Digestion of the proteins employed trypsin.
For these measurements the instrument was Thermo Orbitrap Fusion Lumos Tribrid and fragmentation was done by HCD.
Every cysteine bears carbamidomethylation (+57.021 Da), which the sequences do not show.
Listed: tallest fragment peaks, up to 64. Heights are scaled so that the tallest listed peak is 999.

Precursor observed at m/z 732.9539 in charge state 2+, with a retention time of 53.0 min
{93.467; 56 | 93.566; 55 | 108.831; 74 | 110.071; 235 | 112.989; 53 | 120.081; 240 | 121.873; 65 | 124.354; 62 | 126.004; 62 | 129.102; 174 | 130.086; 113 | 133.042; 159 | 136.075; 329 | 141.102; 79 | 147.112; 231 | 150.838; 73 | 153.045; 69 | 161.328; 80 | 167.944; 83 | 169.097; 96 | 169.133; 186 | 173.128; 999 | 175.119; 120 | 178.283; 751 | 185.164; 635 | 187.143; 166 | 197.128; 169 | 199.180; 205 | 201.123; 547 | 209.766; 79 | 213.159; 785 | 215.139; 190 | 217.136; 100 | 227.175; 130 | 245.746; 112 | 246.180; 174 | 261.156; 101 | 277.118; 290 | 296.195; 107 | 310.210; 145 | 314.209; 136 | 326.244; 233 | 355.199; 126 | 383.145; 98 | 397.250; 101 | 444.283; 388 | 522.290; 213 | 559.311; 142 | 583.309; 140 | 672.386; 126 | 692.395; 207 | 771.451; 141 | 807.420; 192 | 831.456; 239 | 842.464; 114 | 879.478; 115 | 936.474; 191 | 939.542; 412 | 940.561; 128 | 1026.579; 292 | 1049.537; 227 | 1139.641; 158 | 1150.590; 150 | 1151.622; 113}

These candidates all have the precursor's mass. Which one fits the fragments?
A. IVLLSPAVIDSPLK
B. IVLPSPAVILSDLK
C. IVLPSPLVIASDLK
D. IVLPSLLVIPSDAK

A; IVLLSPAVIDSPLK. Tally of matched b and y ions: 9 for A, 3 for B, 3 for C and 3 for D.

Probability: 99%
Interpreted peaks: 147.112 = y(1) | 444.283 = y(4) | 559.311 = y(5) | 672.386 = y(6) | 771.451 = y(7) | 939.542 = y(9) | 1026.579 = y(10) | 213.159 = b(2) | 326.244 = b(3) | 129.102 = y(1)-H2O | 130.086 = y(1)-NH3 | 185.164 = a(2) | 296.195 = internal LLS-H2O | 314.209 = internal LLS | 355.199 = internal SPAV | 583.309 = internal PAVIDS